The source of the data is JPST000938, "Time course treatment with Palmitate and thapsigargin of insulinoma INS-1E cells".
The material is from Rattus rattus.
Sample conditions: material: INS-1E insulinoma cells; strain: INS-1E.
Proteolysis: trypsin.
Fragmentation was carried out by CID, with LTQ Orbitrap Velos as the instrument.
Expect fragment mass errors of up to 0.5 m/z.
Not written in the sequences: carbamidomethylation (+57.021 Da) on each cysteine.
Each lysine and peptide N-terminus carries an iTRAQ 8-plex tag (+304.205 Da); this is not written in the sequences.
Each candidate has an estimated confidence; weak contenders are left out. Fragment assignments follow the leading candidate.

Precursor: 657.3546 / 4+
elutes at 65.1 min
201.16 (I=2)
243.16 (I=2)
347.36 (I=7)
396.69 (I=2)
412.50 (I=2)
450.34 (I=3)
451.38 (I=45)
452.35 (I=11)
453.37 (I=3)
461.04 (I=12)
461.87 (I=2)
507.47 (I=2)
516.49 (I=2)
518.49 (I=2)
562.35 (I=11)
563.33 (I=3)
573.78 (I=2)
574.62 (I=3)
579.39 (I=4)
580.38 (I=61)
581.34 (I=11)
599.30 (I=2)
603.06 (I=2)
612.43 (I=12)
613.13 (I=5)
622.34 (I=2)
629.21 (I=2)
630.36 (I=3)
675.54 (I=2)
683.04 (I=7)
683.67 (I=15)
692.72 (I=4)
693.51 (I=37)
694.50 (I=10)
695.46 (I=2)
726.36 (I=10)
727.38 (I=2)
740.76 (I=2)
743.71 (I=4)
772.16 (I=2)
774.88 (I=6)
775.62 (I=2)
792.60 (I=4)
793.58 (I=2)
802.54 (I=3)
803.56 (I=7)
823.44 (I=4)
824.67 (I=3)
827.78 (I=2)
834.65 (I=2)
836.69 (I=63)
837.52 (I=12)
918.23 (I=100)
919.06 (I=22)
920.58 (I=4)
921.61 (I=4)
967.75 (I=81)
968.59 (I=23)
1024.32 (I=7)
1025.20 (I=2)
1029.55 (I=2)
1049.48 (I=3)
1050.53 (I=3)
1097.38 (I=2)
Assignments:
* 451.38 = y1+
* 693.51 = y3+
* 347.36 = y3++
* 612.43 = y13+++
* 772.16 = b11++
* 836.69 = b12++
* 967.75 = b14++
* 675.54 = y3-H2O+
* 562.35 = b2-H2O+ or y2-H2O+
* 580.38 = y2+ or b2+
* 918.23 = y13++ or b13++
* 452.35 = y1+ isotope
* 694.50 = y3+ isotope
Leading candidate: DCVLIINHDTGEYVLEK
Assignment confidence: 0.99
Molecular formula: C102[13C]14H188N28[15N]2O36S | Monoisotopic mass: 2625.3934 Da | Backbone bonds with an ion: 5 of 16